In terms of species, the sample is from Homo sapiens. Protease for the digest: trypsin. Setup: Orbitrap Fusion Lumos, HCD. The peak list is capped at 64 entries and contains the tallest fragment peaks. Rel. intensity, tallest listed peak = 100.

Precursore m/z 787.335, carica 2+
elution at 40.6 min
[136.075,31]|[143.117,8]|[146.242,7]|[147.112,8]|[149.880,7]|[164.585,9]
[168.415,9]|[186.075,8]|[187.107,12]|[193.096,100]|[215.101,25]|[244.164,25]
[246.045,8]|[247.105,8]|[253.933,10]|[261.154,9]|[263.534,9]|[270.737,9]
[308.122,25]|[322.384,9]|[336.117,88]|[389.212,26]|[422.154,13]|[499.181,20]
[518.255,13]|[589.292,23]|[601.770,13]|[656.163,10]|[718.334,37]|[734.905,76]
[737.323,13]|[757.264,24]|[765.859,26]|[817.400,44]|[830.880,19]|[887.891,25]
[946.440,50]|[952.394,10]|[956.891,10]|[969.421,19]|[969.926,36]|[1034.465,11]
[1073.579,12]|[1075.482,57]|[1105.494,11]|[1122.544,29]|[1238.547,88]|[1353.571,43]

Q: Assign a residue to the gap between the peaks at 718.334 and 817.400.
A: The spacing of 99.066 matches valine (V), whose residue mass is 99.068.

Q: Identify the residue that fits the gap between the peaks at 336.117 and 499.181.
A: For a gap of 163.064, the match is tyrosine (Y), with residue mass 163.063.

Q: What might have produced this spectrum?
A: (cam)-YDYEEVEAEGANK
How sure: high, 85%
Other contenders: none

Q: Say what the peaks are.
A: 147.112 -> y1 | 261.154 -> y2 | 389.212 -> y4 | 518.255 -> y5 | 589.292 -> y6 | 718.334 -> y7 | 817.400 -> y8 | 946.440 -> y9 | 1075.482 -> y10 | 1238.547 -> y11 | 1353.571 -> y12 | 336.117 -> b2 | 499.181 -> b3 | 757.264 -> b5 | 193.096 -> a1 | 308.122 -> a2 | 422.154 -> int YEE | 136.075 -> immonium Y